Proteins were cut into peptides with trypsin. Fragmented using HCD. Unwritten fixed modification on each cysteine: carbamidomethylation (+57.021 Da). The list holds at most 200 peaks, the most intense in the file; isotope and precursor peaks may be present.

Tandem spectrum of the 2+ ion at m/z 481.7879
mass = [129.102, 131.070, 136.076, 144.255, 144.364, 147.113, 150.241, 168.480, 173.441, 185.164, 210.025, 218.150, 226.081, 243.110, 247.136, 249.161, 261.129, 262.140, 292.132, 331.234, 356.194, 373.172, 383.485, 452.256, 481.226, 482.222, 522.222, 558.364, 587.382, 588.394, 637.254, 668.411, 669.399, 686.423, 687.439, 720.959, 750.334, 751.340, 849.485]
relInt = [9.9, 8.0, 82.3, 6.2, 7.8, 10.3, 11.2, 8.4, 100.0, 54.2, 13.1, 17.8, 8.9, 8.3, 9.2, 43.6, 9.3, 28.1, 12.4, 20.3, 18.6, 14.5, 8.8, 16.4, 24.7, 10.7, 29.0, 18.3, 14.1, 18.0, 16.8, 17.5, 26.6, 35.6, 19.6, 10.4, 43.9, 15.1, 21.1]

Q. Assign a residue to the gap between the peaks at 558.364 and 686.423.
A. Spacing 128.059 -> glutamine (Q), residue mass 128.059.

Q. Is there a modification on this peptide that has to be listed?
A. No modifications to list.

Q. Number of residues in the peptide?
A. 8 residues long.

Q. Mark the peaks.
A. 129.102 = y1-H2O, 136.076 = imm(Y), 147.113 = y1, 218.150 = y2, 249.161 = a2, 331.234 = y3, 356.194 = int QNL, 558.364 = y5, 669.399 = y6-NH3, 686.423 = y6, 849.485 = y7

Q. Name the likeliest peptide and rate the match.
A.
1) LYQNLLAK (prob. 0.99)

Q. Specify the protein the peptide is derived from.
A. Dynein axonemal heavy chain 17 (Dnah17, Q69Z23), residues 3010 to 3017.

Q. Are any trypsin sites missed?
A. The peptide contains none.

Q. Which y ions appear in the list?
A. y1, y2, y3, y5, y6 and y7.